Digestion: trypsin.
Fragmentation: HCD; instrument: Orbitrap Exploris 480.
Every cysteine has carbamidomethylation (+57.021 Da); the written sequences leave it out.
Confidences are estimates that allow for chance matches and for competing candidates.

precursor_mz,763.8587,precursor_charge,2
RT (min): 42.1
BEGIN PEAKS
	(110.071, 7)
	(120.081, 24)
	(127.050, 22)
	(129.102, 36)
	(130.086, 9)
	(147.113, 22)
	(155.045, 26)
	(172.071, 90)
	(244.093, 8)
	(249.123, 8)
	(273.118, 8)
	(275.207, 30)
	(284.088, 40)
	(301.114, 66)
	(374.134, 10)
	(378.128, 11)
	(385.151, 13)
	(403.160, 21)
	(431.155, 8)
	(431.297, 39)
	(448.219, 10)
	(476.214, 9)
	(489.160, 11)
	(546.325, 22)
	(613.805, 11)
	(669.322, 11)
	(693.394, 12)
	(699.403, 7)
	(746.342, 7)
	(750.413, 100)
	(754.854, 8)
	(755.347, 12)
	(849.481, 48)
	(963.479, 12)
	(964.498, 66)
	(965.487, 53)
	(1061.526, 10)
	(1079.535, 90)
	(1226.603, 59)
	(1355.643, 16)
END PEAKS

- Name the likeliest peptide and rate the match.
  - GNEFDDVGFDGVKK [99%]

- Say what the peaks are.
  {"750.413": "y_7", "1079.535": "y_10", "172.071": "b_2", "301.114": "b_3", "1226.603": "y_11", "849.481": "y_8", "284.088": "b_3-NH3", "431.297": "y_4", "129.102": "y_1-H2O", "275.207": "y_2", "155.045": "b_2-NH3", "120.081": "Imm-F", "147.113": "y_1", "546.325": "y_5", "1355.643": "y_12", "693.394": "y_6", "755.347": "parent-NH3++", "378.128": "int. FDD", "613.805": "y_11++", "669.322": "y_12-H2O++", "1061.526": "y_10-H2O", "130.086": "y_1-NH3", "431.155": "b_4-NH3", "244.093": "int. NE", "273.118": "a_3", "754.854": "parent-H2O++"}